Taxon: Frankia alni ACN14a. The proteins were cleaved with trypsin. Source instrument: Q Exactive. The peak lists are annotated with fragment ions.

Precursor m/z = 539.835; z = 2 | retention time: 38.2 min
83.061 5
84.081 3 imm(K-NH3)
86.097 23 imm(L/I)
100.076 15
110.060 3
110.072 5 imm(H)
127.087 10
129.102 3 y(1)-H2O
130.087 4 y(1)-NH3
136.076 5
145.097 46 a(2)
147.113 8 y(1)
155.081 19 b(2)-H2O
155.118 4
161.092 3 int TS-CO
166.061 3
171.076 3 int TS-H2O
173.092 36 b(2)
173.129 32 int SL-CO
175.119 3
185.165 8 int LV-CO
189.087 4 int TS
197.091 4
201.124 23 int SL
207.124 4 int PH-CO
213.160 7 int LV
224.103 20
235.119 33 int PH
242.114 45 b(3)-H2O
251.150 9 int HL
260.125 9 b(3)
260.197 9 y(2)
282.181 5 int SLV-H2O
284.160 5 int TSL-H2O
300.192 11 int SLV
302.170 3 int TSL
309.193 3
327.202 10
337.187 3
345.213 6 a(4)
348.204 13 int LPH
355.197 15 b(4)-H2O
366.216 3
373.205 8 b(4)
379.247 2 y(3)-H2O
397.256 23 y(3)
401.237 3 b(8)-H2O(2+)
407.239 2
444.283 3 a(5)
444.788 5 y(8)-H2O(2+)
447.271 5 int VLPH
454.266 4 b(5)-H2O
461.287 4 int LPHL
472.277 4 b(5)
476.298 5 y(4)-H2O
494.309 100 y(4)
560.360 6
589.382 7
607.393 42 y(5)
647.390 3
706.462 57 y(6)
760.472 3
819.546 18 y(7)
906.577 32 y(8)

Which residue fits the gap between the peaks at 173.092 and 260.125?
Gap 87.033: serine (S), residue mass 87.032.

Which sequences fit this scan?
ATSLVLPHLK
How sure: 99%

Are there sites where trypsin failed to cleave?
There are none.

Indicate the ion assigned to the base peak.
The ion at m/z 494.309 is y(4), corresponding to the last 4 residues (PHLK), charge 1+.

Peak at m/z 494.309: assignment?
The ion at m/z 494.309 is y(4), corresponding to the last 4 residues (PHLK), charge 1+.